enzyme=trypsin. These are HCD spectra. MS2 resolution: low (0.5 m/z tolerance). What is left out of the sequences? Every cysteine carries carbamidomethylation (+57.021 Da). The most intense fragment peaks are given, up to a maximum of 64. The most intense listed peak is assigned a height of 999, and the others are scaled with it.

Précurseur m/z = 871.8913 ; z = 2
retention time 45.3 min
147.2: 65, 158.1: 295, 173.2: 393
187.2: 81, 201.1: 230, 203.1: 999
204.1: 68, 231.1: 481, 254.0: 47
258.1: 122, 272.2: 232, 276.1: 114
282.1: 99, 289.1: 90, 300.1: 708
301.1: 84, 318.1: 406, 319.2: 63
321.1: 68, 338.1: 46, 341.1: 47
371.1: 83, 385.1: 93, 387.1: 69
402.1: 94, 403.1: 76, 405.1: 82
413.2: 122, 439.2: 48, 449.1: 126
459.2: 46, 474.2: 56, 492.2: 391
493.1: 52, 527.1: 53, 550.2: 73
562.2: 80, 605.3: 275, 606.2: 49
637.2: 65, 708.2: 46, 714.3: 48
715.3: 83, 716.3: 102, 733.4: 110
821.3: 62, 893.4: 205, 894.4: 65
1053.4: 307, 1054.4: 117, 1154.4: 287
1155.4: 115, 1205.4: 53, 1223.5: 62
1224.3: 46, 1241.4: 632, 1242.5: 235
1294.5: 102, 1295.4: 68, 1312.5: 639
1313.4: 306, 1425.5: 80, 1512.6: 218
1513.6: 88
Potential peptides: {"MVSIASTCCQLSEEK": 0.99}
PTMs: only the fixed ones | Monoisotopic mass: 1741.7685 Da | Error: -0.3 ppm | Matched intensity: 72% | Cleavages seen: 13 of 14 | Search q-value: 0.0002 | Observed mass: 1741.768 Da
Peak labels: y1 (147.2), y2 (276.1), y3 (405.1), y4 (492.2), y5 (605.3), y6 (733.4), y7 (893.4), y8 (1053.4), y8++ (527.1), y9 (1154.4), y10 (1241.4), y11 (1312.5), y12 (1425.5), y13 (1512.6), b2 (231.1), b3 (318.1), y2-H2O (258.1), y3-H2O (387.1), y6-H2O (715.3), y6-NH3 (716.3), y10-H2O (1223.5), y11-H2O (1294.5), b3-H2O (300.1), b4-H2O (413.2), a2 (203.1), y4 13C (493.1), y5 13C (606.2), y7 13C (894.4), y8 13C (1054.4), y9 13C (1155.4), y10-H2O 13C (1224.3), y10 13C (1242.5), y11 13C (1313.4), y13 13C (1513.6)